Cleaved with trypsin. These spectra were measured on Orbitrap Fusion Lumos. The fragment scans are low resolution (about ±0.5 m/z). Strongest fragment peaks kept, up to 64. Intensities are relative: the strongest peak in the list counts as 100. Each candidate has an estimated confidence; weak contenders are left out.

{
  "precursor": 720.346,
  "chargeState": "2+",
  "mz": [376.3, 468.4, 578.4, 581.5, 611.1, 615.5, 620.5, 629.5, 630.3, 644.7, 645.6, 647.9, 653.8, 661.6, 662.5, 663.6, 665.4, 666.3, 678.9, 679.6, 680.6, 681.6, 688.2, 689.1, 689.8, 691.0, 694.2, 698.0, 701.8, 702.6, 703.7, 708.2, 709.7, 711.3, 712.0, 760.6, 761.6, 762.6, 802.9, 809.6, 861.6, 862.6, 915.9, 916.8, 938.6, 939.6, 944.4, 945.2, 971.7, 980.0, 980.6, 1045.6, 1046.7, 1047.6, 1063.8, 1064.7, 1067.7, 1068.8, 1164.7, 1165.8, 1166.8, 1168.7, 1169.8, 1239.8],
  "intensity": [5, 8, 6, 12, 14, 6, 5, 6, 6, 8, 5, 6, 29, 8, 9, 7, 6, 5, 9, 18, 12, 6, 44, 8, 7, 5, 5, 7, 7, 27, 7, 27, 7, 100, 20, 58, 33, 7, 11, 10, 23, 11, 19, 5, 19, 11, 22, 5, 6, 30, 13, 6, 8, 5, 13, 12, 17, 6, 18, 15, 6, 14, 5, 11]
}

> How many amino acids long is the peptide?
13 residues in total.

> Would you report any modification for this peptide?
Nope.

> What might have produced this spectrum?
LSATEEEVYEAAK (confident, 99%)

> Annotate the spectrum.
581.5 -> y5; 620.5 -> y11(2+); 662.5 -> y6-18; 680.6 -> y6; 681.6 -> y6+i; 711.3 -> precursor-18(2+); 760.6 -> b7; 761.6 -> b7+i; 809.6 -> y7; 938.6 -> y8; 939.6 -> y8+i; 1067.7 -> y9; 1068.8 -> y9+i; 1168.7 -> y10; 1169.8 -> y10+i; 1239.8 -> y11